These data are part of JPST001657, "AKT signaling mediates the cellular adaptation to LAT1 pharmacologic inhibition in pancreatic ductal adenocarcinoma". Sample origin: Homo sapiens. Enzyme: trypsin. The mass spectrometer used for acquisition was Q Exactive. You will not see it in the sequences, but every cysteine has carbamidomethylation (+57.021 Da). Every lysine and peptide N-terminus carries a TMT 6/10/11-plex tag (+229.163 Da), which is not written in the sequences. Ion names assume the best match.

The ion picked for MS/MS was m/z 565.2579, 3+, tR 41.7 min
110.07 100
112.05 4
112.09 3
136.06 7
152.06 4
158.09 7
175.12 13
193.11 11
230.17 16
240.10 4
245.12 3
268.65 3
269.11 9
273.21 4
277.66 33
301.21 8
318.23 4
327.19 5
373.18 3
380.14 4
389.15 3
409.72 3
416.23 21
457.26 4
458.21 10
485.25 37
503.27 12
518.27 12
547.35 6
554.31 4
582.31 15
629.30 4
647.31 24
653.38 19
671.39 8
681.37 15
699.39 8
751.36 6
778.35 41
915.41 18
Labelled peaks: [(175.12, "y1+ +R"), (518.27, "y4+ +QQS"), (647.31, "y5+ +E"), (778.35, "y6+ +M"), (915.41, "y7+ +H"), (458.21, "y7++"), (301.21, "b1+ +A"), (416.23, "b2+ +D"), (158.09, "y1-NH3+"), (245.12, "y2-NH3+"), (373.18, "y3-NH3+"), (629.30, "y5-H2O+"), (485.25, "b3-H3PO4+"), (582.31, "b4-H3PO4+"), (681.37, "b5-H3PO4+"), (409.72, "b6-H3PO4++"), (273.21, "a1+"), (269.11, "int HM"), (389.15, "int MEQ"), (110.07, "Imm-H"), (112.09, "Imm-R-NH3"), (230.17, "tag ion")]
Candidate peptides:
1) ADS[Phospho]PVHMEQQSR (secure, 99%)
Calculated monoisotopic mass: 1692.7494 Da; Precursor error: +1.5 ppm; Intensity explained: 71%; Cleavages seen: 7 of 11; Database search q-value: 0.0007; Taxon: Homo sapiens; Neutral mass: 1692.752 Da; Order not fixed by the main ion series: S3-V5, Q9-S11